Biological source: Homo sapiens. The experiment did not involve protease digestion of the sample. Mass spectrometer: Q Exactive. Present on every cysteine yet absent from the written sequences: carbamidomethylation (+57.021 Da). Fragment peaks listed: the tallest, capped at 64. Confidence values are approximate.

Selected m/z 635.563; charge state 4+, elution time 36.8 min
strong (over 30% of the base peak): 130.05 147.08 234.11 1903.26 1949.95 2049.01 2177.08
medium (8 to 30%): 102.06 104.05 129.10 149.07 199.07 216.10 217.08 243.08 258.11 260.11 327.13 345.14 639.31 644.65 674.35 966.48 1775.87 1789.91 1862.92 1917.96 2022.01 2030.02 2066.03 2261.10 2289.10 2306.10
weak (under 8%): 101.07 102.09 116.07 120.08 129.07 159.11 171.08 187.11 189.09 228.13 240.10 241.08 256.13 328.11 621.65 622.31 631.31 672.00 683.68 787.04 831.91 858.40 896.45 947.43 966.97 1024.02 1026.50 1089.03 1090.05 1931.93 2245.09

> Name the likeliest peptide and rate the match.
  MQGYMKHATKTAKDALSSVQESQ, probability 99%

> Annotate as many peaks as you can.
imm E (102.06); imm M (104.05); y1-H2O (129.07); y1-NH3 (130.05); y1 (147.08); int SV-CO (159.11); int SV (187.11); y2-H2O (216.10); y2-NH3 (217.08); int VQ (228.13); y2 (234.11); int QE-H2O (240.10); b2-NH3 (243.08); int QE (258.11); b2 (260.11); y3-H2O (345.14); b17+++ (621.65); parent-NH3++++ (631.31); b11++ (639.31); b19+++ (683.68); b15++ (831.91); b8 (947.43); b18-H2O++ (966.48); b18-NH3++ (966.97); b20++ (1089.03); b16 (1775.87); b17 (1862.92); b18-H2O (1931.93); b18 (1949.95); b19 (2049.01); b20 (2177.08); b21-NH3 (2289.10); b21 (2306.10)

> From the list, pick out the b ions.
b2, b8, b11, b15, b16, b17, b18, b19, b20 and b21.

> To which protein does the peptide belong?
Apolipoprotein C-III (APOC3, P02656), residues 32 to 54.

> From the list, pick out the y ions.
y1 and y2.